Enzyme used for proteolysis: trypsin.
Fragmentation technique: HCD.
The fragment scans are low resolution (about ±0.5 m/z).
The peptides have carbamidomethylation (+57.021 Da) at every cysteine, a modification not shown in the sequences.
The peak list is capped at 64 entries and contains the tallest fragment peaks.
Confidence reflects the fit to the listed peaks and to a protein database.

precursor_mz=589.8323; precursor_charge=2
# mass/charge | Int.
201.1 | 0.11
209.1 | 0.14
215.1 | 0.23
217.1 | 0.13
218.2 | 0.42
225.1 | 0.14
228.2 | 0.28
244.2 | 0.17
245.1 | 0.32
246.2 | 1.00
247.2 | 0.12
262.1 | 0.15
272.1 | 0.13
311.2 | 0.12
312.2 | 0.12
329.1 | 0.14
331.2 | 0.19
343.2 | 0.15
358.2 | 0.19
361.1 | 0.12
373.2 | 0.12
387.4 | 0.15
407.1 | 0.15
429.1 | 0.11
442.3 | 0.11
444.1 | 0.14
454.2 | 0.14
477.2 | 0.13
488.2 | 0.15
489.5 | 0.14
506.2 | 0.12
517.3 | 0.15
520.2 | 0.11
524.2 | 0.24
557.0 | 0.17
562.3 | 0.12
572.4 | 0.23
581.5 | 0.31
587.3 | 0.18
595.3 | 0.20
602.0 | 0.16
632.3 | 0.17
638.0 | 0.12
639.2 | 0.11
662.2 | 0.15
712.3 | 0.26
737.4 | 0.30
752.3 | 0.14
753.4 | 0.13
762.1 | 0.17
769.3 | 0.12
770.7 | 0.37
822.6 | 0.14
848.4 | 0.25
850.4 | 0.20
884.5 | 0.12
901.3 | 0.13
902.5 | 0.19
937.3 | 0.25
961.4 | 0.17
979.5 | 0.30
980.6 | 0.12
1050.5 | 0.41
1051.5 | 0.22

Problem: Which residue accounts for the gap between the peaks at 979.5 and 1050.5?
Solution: The gap is 71.0, which matches alanine (A), residue mass 71.0.

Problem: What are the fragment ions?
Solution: 218.2 is y2 +AK, 331.2 is y3 +I, 517.3 is y4 +W, 737.4 is y6 +GY, 850.4 is y7 +I, 979.5 is y8 +E, 1050.5 is y9 +A, 329.1 is b3 +KAE, 442.3 is b4 +I, 662.2 is b6 +GY, 848.4 is b7 +W, 961.4 is b8 +I, 201.1 is y2-NH3, 311.2 is b3-H2O, 312.2 is b3-NH3, 980.6 is y8 13C, 1051.5 is y9 13C

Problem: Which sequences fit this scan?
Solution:
1. KAEIGYWIAK (0.99)